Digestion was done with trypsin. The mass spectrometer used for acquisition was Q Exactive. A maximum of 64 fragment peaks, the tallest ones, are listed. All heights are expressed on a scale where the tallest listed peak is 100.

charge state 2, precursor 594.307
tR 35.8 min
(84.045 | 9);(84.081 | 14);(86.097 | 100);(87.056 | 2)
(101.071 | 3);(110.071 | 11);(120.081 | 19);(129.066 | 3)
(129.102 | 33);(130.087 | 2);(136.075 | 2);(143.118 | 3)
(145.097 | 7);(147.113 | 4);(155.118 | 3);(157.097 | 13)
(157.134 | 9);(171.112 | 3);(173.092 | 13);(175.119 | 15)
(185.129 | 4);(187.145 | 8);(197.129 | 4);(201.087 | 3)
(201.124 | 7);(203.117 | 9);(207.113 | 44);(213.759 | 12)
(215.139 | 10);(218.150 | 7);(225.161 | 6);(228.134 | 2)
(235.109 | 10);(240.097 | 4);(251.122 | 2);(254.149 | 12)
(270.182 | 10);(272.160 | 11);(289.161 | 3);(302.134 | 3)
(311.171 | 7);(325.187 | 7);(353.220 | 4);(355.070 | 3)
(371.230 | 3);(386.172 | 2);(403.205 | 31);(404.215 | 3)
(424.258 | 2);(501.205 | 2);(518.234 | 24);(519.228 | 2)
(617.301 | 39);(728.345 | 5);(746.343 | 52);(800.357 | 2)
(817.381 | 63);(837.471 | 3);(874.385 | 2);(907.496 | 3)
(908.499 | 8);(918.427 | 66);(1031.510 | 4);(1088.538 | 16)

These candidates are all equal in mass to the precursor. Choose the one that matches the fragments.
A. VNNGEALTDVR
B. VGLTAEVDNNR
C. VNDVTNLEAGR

Answer: B

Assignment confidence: almost certain
Interpreted peaks: y1 +R at 175.119 | y2 +N at 289.161 | y3 +N at 403.205 | y4 +D at 518.234 | y5 +V at 617.301 | y6 +E at 746.343 | y7 +A at 817.381 | y8 +T at 918.427 | y9 +L at 1031.510 | y10 +G at 1088.538 | b2 +VG at 157.097 | b3 +L at 270.182 | b4 +T at 371.230 | y4-17 at 501.205 | y7-17 at 800.357 | b4-18 at 353.220 | b5-18 at 424.258 | a2 at 129.102 | GL-28 internal at 143.118 | TA-28 internal at 145.097 | GL internal at 171.112 | TA internal at 173.092 | LT-28 internal at 187.145 | LT-18 internal at 197.129 | AE internal at 201.087 | LT internal at 215.139 | GLT-18 internal at 254.149 | GLT internal at 272.160 | TAE internal at 302.134 | imm(E-18) at 84.045 | imm(L/I) at 86.097 | imm(N) at 87.056